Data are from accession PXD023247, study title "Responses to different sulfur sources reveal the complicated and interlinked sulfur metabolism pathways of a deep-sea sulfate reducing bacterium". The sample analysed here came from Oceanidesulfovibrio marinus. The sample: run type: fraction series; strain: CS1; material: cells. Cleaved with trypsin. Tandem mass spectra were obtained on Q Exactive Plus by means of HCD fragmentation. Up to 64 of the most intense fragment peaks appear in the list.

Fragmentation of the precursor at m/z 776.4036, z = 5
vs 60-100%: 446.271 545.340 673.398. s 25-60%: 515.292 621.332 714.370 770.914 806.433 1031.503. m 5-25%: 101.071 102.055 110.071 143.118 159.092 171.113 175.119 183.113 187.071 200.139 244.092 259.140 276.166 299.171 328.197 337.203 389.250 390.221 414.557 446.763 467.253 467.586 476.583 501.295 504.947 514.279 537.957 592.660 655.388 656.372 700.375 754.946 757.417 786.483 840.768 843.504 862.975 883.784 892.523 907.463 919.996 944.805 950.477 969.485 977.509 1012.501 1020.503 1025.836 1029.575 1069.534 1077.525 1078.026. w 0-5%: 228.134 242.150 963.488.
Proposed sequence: (tmt)-GLNAHGIHPDWIALNN(deam)GTTHGLEAEGEGIQVGLTR (leaning)
Precursor neutral mass: 3876.982 Da
Ions assigned:
175.119  y1
276.166  y2
389.250  y3
446.271  y4
545.340  y5
673.398  y6
337.203  y6^2
786.483  y7
843.504  y8
1020.503  y20^2
1077.525  y21^2
390.221  b6^2
892.523  b7
446.763  b7^2
1029.575  b8
515.292  b8^2
621.332  b10^2
414.557  b10^3
714.370  b11^2
476.583  b11^3
770.914  b12^2
514.279  b12^3
806.433  b13^2
537.957  b13^3
862.975  b14^2
919.996  b15^2
977.509  b16^2
840.768  b22^3
883.784  b23^3
907.463  b24^3
950.477  b25^3
969.485  b26^3
1012.501  b27^3
1031.503  b28^3
259.140  y2-NH3
655.388  y6-H2O
656.372  y6-NH3
328.197  y6-H2O^2
143.118  int. GI-CO
171.113  int. GI
187.071  int. EG
200.139  int. LN-CO
228.134  int. LN
242.150  int. IQ
244.092  int. GEG
299.171  int. LNA
101.071  immonium Q
102.055  immonium E
110.071  immonium H
159.092  immonium W
1078.026  y21^2 M+1